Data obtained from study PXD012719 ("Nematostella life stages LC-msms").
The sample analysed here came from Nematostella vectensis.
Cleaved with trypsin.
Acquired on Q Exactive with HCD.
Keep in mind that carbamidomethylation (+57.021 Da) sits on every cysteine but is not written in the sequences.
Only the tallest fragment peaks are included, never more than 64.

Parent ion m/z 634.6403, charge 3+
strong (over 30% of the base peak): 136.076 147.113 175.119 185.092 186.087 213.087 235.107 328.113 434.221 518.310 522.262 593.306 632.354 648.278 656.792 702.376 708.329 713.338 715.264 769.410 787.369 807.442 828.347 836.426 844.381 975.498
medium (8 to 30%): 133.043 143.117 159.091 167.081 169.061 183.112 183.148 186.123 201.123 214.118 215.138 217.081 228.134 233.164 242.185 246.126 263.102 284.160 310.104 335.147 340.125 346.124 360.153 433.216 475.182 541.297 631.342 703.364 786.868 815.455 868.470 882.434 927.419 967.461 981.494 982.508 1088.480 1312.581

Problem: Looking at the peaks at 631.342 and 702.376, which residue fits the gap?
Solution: Between the peaks lies a gap of 71.034, matching alanine (A), for which the residue mass is 71.037.

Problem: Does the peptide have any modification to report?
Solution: No reportable modification.

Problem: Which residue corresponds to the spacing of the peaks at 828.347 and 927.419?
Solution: Observed 99.072, residue mass 99.068, matched to valine (V).

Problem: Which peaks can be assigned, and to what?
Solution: 133.043 = Imm-C(cam); 136.076 = Imm-Y; 147.113 = y1; 340.125 = b3; 631.342 = y5; 702.376 = y6; 715.264 = b6; 815.455 = y7; 828.347 = b7; 927.419 = b8; 975.498 = y8

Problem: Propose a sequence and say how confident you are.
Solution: {"HSDPYDLVCLAQEVQK": "confident"}

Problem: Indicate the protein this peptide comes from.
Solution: Uncharacterized protein (NEMVEDRAFT_v1g175715, A7SZ56), residues 37 to 52.

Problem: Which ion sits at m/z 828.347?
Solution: At m/z 828.347: b7, corresponding to the first 7 residues (HSDPYDL), charge 1+.